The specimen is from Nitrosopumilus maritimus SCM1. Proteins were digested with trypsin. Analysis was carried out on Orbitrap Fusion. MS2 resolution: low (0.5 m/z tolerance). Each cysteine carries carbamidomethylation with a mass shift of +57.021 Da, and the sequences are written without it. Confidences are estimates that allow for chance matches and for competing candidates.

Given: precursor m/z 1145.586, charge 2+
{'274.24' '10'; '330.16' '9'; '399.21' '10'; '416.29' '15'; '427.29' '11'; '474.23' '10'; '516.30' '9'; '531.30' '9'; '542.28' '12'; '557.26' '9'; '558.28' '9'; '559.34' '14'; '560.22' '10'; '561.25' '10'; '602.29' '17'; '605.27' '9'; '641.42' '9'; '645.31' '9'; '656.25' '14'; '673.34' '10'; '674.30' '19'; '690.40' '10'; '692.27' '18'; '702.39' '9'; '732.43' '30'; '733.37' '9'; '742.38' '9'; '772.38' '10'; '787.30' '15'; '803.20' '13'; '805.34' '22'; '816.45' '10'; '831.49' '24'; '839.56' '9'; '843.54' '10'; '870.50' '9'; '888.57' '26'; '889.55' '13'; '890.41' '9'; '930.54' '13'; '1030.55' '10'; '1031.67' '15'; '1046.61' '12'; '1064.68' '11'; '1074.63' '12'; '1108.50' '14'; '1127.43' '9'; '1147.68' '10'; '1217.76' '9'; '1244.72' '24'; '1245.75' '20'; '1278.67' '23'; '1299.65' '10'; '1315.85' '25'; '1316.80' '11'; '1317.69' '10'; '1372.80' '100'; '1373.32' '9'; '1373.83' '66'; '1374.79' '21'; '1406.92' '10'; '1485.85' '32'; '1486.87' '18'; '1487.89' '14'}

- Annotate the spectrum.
  - y4+, 416.29
- y5+ +D, 531.30
- y6+ +N, 645.31
- y7+ +S, 732.43
- y8+ +V, 831.49
- y9+ +V, 930.54
- y12+ +VNT, 1244.72
- y13+ +A, 1315.85
- y14+ +G, 1372.80
- y15+ +I, 1485.85
- y17++ +SL, 843.54
- b5+, 605.27
- b6+ +S, 692.27
- b7+ +L, 805.34
- b10+ +IGA, 1046.61
- b4-H2O+, 427.29
- b6-H2O+, 674.30
- b7-H2O+, 787.30
- a3+, 330.16
- y10+ or y20++, 1031.67
- y7+ isotope, 733.37
- y12+ isotope, 1245.75
- y13+ isotope, 1316.80
- y15+ isotope, 1486.87

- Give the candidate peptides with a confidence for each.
  * IDESCSLIGAVNTVVSNDGVLK, probability 0.99

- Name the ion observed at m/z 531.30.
  Identity of m/z 531.30: y5+ - the last 5 residues (DGVLK), charge 1+.

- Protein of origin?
  Shikimate dehydrogenase (NADP(+)) (aroE, A9A233), residues 76 to 97.

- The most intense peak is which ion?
  That's y14+ at m/z 1372.80, in other words the last 14 residues (GAVNTVVSNDGVLK), charge 1+.

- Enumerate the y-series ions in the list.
  y4, y5, y6, y7, y8, y9, y12, y13, y14, y15 and y17.